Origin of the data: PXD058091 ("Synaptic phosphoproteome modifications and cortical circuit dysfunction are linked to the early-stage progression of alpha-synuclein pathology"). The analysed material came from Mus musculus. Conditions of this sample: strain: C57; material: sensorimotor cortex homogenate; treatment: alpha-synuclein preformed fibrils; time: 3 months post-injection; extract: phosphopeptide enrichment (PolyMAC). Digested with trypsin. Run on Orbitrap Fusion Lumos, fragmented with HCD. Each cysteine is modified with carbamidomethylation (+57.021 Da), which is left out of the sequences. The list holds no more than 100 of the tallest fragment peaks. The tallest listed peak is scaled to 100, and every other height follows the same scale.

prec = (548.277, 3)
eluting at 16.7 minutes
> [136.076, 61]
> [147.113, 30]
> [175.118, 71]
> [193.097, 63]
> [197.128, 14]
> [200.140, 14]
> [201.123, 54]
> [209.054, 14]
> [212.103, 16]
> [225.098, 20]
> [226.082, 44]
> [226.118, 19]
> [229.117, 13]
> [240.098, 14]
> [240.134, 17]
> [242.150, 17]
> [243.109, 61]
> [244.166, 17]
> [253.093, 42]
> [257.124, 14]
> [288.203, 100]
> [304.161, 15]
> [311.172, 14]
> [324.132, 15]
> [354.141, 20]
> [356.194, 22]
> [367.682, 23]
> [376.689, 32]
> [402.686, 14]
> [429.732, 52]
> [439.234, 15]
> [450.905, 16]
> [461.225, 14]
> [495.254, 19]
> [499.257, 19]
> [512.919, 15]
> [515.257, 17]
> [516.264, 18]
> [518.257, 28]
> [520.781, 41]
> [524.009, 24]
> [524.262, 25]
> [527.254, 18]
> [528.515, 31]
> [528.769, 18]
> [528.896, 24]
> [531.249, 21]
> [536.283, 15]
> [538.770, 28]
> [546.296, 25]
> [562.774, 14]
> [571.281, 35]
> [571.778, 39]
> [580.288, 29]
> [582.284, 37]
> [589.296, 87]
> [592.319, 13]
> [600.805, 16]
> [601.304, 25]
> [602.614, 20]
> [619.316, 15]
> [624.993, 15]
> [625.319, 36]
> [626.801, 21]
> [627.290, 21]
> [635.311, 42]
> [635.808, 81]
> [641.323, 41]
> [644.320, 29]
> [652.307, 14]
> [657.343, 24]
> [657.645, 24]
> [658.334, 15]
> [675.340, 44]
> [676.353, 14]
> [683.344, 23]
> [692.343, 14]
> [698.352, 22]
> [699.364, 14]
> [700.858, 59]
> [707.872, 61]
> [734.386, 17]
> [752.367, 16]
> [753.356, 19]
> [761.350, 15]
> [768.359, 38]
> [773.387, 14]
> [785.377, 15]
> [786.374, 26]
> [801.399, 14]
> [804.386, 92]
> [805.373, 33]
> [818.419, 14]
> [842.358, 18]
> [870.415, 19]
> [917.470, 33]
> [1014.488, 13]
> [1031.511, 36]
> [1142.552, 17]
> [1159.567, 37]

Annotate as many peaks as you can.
{"175.118": "y1 +R", "304.161": "y2 +E", "546.296": "y4 +NK", "675.340": "y5 +E", "804.386": "y6 +E", "917.470": "y7 +I", "1031.511": "y8 +N", "516.264": "y8²⁺", "1159.567": "y9 +Q", "580.288": "y9²⁺", "644.320": "y10²⁺ +Q", "700.858": "y11²⁺ +L", "243.109": "b2 +NQ", "356.194": "b3 +L", "786.374": "y6-H2O", "1014.488": "y8-NH3", "1142.552": "y9-NH3", "571.281": "y9-H2O²⁺", "571.778": "y9-NH3²⁺", "635.311": "y10-H2O²⁺", "635.808": "y10-NH3²⁺", "692.343": "y11-NH3²⁺", "225.098": "b2-H2O", "226.082": "b2-NH3"}

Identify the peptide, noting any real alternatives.
NQLQQNIEENKER
How sure: 99%